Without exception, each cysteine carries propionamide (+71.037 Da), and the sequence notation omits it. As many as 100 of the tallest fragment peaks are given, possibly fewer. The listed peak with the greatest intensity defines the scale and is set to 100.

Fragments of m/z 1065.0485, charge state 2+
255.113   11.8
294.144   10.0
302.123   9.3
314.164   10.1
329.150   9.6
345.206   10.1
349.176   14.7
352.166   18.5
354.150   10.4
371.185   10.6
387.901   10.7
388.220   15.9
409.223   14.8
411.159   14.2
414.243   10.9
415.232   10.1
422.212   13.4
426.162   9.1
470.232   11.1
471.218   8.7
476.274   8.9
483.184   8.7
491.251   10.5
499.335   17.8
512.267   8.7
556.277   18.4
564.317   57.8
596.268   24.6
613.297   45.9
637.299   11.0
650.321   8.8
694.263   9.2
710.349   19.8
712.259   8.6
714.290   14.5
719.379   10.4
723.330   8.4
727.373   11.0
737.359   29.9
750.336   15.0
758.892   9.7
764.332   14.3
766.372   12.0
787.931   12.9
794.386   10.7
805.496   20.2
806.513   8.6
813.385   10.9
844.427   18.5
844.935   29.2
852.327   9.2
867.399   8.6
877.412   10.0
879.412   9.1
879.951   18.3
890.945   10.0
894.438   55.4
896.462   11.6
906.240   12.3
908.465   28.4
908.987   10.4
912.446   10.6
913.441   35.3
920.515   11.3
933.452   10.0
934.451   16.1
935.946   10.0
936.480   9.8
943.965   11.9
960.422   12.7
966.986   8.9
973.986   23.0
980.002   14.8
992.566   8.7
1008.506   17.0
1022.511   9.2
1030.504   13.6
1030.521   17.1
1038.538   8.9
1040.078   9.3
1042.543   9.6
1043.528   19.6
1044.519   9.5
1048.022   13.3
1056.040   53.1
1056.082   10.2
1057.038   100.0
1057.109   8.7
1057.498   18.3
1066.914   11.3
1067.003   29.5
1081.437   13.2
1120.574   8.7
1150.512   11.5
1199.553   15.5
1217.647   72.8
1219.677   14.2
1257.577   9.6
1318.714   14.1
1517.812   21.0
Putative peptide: IAEGANGPTTPEADKIFLER (prob. 0.99)
Modifications: none; Elemental formula: C93H149N25O32; Monoisotopic mass: 2128.0800 Da; Backbone bonds with an ion: 12 of 19; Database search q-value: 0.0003; Specificity: one end was not made by the enzyme; Order taken from the database: A2-E3, P11-A13, K15-I16, F17-R20
Assignments:
564.317: y4
805.496: y6
920.515: y7
1217.647: y10
1318.714: y11
758.892: y13++
844.427: y15++
879.951: y16++
908.465: y17++
1008.506: y19++
556.277: b6
613.297: b7
710.349: b8
912.446: b10
596.268: b7-NH3
894.438: b10-H2O
1056.040: prec-H2O++
844.935: y15++ 13C

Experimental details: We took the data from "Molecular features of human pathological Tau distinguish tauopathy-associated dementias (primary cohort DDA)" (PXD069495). The sample was obtained from Homo sapiens. Sample details: material: cerebral cortex; clinical group: chronic traumatic encephalopathy; extract: sarkosyl-insoluble fraction. The peptides result from digestion with trypsin. The experiment used timsTOF Pro as its mass spectrometer.